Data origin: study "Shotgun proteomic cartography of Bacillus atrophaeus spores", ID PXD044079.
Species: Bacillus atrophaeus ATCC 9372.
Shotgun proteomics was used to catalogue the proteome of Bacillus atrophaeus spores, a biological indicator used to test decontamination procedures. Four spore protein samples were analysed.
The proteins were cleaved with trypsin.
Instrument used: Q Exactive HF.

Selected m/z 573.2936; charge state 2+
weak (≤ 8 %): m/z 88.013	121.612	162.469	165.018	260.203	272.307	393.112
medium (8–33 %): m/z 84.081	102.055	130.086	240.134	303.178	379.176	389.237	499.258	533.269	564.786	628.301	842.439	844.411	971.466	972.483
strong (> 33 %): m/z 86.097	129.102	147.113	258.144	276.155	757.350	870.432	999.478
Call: VRQDEEIEK
ID confidence: very high
Elemental formula: C47H80N14O19 | Theoretical neutral mass: 1144.5724 Da | Precursor error: +0.2 ppm | Share of listed intensity explained: 80% | Cleavages seen: 5 of 8 | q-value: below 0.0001 | Precursor neutral mass: 1144.573 Da | Order not shown by the fragments: V1-D4
Marked peaks: 84.08 [K-17 immonium], 86.10 [L/I immonium], 102.06 [E immonium], 129.10 [y1-18], 130.09 [y1-17], 147.11 [y1], 258.14 [y2-18], 276.16 [y2], 379.18 [b6^2+], 389.24 [y3], 499.26 [b4], 564.79 [precursor-17^2+], 628.30 [b5], 757.35 [b6], 842.44 [a7], 870.43 [b7], 999.48 [b8]